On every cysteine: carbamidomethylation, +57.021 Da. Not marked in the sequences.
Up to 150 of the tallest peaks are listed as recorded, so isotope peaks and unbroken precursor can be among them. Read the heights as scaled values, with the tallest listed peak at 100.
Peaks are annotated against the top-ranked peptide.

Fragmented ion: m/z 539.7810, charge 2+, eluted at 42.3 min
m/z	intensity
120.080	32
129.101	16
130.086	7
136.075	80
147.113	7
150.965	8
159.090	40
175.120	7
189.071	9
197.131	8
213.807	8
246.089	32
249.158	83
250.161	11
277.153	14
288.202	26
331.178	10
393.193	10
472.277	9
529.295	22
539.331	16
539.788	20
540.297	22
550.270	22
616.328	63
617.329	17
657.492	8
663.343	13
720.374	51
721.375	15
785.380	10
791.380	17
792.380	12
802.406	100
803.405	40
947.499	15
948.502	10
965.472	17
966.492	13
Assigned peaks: y7+ = 802.406 | a2+ = 249.158 | imm Y = 136.075 | y6+ = 616.328 | y7+ isotope = 803.405 | imm W = 159.090 | y5+ = 529.295 | b4+ = 550.270 | y8+ = 965.472 | y6+ isotope = 617.329 | y1-H2O+ = 129.101 | b2+ = 277.153 | a2+ isotope = 250.161 | y7-NH3++ = 393.193 | y7-NH3+ = 785.380 | y4+ = 472.277 | y1-NH3+ = 130.086 | y1+ = 147.113
First choice: LYWSGPLDK
Confidence: almost certain, 99%
Mass error: -1.9 ppm; Explained intensity: 62%; Bonds covered: 6 of 8; Protein match: 5'-tyrosyl-DNA phosphodiesterase (tdpt-1, Q9XWG3); Residues: 324-332; Organism: Caenorhabditis elegans; Residues whose order the peaks leave open: P6-D8

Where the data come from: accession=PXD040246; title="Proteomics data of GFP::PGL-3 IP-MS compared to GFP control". Species of origin: Caenorhabditis elegans. Conditions of this sample: material: embryos; treatment: heat stress (26 °C); extract: GFP-Trap immunoprecipitation. Digestion enzyme: trypsin. Fragmentation by HCD; spectra measured on Orbitrap Exploris 480.